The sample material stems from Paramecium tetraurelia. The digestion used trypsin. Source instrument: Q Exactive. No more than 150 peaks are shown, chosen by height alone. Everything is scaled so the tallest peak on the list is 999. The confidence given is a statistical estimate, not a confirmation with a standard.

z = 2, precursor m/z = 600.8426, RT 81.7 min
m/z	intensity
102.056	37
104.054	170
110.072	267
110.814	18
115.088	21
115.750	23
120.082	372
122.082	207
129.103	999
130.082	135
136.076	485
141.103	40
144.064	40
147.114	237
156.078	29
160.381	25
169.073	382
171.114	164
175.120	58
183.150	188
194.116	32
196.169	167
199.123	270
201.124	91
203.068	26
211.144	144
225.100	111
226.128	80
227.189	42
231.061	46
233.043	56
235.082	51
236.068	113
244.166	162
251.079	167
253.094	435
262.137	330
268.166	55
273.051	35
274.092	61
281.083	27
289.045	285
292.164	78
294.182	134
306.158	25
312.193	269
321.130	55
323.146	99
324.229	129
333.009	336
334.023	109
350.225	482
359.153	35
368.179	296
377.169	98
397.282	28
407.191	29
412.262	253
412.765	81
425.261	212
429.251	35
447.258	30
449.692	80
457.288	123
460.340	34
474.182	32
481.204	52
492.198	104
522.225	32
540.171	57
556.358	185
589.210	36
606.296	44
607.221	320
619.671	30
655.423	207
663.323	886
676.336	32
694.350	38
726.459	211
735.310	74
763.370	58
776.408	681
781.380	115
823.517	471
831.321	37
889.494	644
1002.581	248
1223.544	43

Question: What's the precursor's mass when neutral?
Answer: 1199.671 Da, where the mass equals 2 times (m/z − 1.00728).

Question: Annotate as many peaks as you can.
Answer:
y1 +R	175.120
y2 +M	306.158
y6	606.296
y7 +G	663.323
y8 +L	776.408
y9 +L	889.494
y10 +I	1002.581
b3 +TPI	312.193
b3-H2O	294.182
a2	171.114
PIL internal	324.229
ILLG internal	397.282
imm. M	104.054

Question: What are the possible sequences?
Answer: TPILLGATAGMR
Match confidence: 99%

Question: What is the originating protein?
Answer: Uncharacterized protein (GSPATT00031501001, A0BRV3), residues 196 to 207.

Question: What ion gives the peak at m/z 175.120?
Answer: m/z 175.120, ion y1, the last residue (R), charge 1+.